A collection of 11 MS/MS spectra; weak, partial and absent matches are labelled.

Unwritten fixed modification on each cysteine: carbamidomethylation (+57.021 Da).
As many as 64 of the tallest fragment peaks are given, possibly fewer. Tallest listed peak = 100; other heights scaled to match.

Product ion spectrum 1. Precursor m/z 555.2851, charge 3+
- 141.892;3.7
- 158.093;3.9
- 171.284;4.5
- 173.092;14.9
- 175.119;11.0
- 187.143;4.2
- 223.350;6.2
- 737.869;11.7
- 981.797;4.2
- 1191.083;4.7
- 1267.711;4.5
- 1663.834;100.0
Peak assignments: 175.12 is y1 +R, 173.09 is b2 +AT, 158.09 is y1-NH3, 737.87 is y11-NH3^2, 1663.83 is p
Assignment: ATLEEREREEFVR
Posterior probability: 60%

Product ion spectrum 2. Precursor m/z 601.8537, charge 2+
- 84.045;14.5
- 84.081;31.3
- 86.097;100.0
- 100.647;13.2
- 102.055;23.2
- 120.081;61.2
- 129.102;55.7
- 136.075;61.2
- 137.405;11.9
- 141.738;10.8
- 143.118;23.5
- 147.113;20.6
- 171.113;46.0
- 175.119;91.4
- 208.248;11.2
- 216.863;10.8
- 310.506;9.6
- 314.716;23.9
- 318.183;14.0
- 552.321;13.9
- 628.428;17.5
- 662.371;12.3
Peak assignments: 175.12 is y1 +R, 628.43 is y5, 314.72 is y5^2, 552.32 is y10^2, 171.11 is b2 +VA, 318.18 is b3 +F, 143.12 is a2, 86.10 is Imm-L/I, 120.08 is Imm-F
Assignment: VAFAADAIIRR
Posterior probability: 80%

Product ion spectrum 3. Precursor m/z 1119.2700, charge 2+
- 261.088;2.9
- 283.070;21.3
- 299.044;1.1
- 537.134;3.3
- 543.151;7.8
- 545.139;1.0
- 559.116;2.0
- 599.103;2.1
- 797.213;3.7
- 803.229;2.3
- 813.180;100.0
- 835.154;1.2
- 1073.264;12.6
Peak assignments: nothing assigned
Assignment: unknown

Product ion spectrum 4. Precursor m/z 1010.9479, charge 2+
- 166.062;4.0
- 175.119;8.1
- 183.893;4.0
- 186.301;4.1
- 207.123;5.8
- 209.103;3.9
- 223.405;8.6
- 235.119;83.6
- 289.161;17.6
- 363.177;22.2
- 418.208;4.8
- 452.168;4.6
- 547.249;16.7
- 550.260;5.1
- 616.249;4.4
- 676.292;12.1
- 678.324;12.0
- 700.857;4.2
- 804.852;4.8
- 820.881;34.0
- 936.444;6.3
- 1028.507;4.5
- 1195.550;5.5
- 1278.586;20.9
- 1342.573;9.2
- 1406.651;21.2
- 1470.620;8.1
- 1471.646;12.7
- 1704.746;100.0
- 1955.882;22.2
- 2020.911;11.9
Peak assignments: nothing assigned
Assignment: unknown

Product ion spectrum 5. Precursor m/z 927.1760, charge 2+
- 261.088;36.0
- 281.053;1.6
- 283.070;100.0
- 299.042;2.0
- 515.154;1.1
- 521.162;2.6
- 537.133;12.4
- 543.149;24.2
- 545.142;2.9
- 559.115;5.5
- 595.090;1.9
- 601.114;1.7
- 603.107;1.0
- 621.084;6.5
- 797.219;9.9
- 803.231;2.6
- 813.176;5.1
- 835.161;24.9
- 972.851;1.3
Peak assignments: nothing assigned
Assignment: unidentified

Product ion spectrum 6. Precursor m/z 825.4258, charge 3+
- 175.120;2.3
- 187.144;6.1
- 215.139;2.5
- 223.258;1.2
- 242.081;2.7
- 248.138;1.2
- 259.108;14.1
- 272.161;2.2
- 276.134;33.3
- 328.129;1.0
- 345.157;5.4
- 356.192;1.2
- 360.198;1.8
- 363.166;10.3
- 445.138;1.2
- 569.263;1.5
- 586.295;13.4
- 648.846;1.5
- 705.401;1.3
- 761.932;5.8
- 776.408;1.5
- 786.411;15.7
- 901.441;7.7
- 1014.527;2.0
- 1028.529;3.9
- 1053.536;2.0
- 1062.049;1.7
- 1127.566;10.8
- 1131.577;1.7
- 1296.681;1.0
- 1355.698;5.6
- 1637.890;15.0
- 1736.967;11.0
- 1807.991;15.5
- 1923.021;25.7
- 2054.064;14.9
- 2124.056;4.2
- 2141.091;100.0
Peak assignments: nothing assigned
Assignment: none found

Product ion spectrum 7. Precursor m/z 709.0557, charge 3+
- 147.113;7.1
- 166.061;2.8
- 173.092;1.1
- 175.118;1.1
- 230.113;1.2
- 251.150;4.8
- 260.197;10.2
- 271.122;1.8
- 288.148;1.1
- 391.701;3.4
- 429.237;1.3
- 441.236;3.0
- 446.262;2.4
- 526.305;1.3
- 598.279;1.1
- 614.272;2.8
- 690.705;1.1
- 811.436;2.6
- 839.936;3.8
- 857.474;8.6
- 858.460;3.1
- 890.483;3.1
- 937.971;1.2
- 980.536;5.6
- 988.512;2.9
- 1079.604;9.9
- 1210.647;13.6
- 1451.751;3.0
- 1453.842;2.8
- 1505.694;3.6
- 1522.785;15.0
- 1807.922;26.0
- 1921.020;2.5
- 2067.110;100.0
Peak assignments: 147.11 is y1 +K, 260.20 is y2 +L
Assignment: (pyro)-QVSILIRANAMLPESMQLK
Posterior probability: 25%

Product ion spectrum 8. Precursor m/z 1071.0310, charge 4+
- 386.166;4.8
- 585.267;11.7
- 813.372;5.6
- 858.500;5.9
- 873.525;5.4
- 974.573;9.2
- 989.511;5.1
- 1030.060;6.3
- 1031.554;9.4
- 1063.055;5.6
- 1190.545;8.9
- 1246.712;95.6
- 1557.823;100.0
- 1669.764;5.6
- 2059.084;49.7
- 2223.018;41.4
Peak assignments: 858.50 is y8, 1246.71 is y11 +PYK, 2059.08 is y19, 2223.02 is b19
Assignment: KYRQEGPEVVDSDDLNDYVPEGVEAMVPYKGSVVEIVR
Posterior probability: 60%

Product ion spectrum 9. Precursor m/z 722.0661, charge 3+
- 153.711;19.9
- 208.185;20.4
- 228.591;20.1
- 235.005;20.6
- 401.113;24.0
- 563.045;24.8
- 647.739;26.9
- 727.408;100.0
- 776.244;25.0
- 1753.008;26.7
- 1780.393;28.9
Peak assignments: 727.41 is y7
Assignment: GADLSKYVMLLFVPEGLVGR
Posterior probability: 60%

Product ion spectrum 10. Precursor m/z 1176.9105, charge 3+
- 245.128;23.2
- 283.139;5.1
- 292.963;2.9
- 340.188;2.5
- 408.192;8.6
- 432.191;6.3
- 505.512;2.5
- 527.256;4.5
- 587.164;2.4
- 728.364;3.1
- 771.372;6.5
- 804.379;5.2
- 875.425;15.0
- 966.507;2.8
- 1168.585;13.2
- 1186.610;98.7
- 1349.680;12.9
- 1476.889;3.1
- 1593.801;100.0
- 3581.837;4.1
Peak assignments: nothing assigned
Assignment: not identified

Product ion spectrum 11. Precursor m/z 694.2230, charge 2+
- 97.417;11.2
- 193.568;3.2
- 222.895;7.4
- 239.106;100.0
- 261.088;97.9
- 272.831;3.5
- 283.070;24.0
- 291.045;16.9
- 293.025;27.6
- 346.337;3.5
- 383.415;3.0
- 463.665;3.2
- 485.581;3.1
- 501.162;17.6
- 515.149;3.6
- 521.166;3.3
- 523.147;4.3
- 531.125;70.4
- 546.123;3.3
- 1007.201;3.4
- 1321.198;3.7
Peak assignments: nothing assigned
Assignment: unknown

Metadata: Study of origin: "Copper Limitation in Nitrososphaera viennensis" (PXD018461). Species of origin: Nitrososphaera viennensis EN76. The study examines how the soil ammonia-oxidizing archaeon Nitrososphaera viennensis responds to copper limitation induced by the chelator TETA. Transcriptomics compared copper-limited and copper-replete cultures. Proteomics covered only two copper-limited cultures harvested on day 13, with no control proteomes. Protease: trypsin. Source instrument: Q Exactive Plus. Processing: isotope clusters collapsed and converted to charge 1; other peaks left as measured.